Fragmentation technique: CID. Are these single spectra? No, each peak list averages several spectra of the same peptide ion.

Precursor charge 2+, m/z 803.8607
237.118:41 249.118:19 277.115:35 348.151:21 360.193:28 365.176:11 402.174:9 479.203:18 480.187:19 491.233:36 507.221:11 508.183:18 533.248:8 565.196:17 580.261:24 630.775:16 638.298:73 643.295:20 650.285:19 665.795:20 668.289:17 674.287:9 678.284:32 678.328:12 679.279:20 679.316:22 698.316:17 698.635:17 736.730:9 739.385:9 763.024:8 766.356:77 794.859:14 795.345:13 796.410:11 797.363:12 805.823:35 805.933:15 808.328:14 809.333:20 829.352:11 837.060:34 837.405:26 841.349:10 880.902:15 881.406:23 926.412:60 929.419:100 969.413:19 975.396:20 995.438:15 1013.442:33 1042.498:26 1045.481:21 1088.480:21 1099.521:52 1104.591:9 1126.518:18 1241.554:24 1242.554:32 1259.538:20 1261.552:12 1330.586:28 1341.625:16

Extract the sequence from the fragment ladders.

A neutral mass of 1605.707 Da follows from the precursor at m/z 803.8607 with charge 2+.

y series from the C-terminal end, starting value H2O + H+ (19.018):
y? 360.193: +341.175 = residues not identified by this step
y? 491.233: +131.040 = M
y? 638.298: +147.065 = F
y? 766.356: +128.058 = Q
y? 929.419: +163.063 = Y
y? 1042.498: +113.079 = L/I
y? 1099.521: +57.023 = G
y? 1259.538: +160.017 = maybe C + G; order not shown
y? 1330.586: +71.048 = A
Spacing between the final y ion and MH+: 276.13 = maybe E + F, or L/I + Y; order not shown

Series: b; read from: N-terminus; start: a proton (1.007):
b2 277.115: +276.108 = maybe E + F; order not shown
b3 348.151: +71.036 = A
b? 508.183: +160.032 = maybe C + G; order not shown
b? 565.196: +57.013 = G
b? 678.284: +113.088 = L/I
b? 841.349: +163.065 = Y
b? 969.413: +128.064 = Q

Combined: <gap 276.108>A<gap 160.032>GLYQFM<gap 341.175>. These steps give only the mass of each gap. L is written for L/I.

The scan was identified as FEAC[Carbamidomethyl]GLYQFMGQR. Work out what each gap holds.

FE weighs 276.111, for the gap of 276.108.
C[Carbamidomethyl] weighs 160.031, for the gap of 160.032.
GQR weighs 341.181, for the gap of 341.175.
Calculated mass 1605.707 Da; observed 1605.707 Da.

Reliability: 99%
What each peak is: 360.193 y3, 491.233 y4, 638.298 y5, 766.356 y6, 929.419 y7, 1042.498 y8, 1099.521 y9, 1259.538 y10, 1330.586 y11, 665.795 y11²⁺, 277.115 b2, 348.151 b3, 508.183 b4, 565.196 b5, 678.284 b6, 841.349 b7, 969.413 b8, 249.118 a2, 480.187 a4, 650.285 a6, 795.345 p-NH3²⁺, 402.174 int AC[Carbamidomethyl]GL, 679.279 b6+i